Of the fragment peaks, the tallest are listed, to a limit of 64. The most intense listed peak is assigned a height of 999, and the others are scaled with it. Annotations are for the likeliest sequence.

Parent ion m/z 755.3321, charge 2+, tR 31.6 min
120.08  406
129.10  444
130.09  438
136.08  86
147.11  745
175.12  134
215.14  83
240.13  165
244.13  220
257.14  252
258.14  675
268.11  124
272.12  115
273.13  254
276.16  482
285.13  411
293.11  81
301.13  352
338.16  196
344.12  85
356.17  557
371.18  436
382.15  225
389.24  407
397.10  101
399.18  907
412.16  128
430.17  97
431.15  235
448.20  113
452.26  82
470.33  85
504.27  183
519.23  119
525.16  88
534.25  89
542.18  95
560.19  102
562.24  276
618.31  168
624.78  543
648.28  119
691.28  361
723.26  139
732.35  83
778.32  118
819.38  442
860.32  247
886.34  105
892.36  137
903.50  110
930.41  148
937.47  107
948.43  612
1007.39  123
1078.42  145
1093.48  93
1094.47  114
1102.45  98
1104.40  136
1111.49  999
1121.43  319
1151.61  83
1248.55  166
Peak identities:
120.08	F immonium
129.10	y1-H2O
130.09	y1-NH3
136.08	Y immonium
147.11	y1
257.14	internal FH-CO
258.14	y2-H2O
273.13	internal HY-CO
276.16	y2
285.13	internal FH
293.11	internal YE
301.13	internal HY
344.12	internal NND
371.18	a3
389.24	y3
399.18	b3
412.16	internal HYE-H2O
430.17	internal HYE
431.15	internal SNND
448.20	internal FHY
504.27	y4
534.25	a4
562.24	b4
618.31	y5
624.78	y10++
691.28	b5
732.35	y6
778.32	b6
819.38	y7
892.36	b7
930.41	y8-H2O
948.43	y8
1093.48	y9-H2O
1094.47	y9-NH3
1104.40	b9-NH3
1111.49	y9
1121.43	b9
1248.55	y10
First choice: (carb)-AFHYESNNDLEK
Match confidence: 99%
Elemental formula: C65H92N18O24 | Error: -2.3 ppm | Share of listed intensity explained: 76% | Cleavages seen: 10 of 11 | Source protein: Rho GTPase-activating protein 45 (ARHGAP45, Q92619) | Protein positions: 189-200 | Residues whose order the peaks leave open: A1-F2

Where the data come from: The analysed material came from Homo sapiens. The sample: clinical group: histologically normal; time: adult; material: monocytes; extract: basic reversed-phase peptide fractionation; method: basic reversed-phase fractionation, LTQ Orbitrap Elite; fraction: 27. Enzymatic digestion was performed using trypsin. Fragmentation was done with HCD.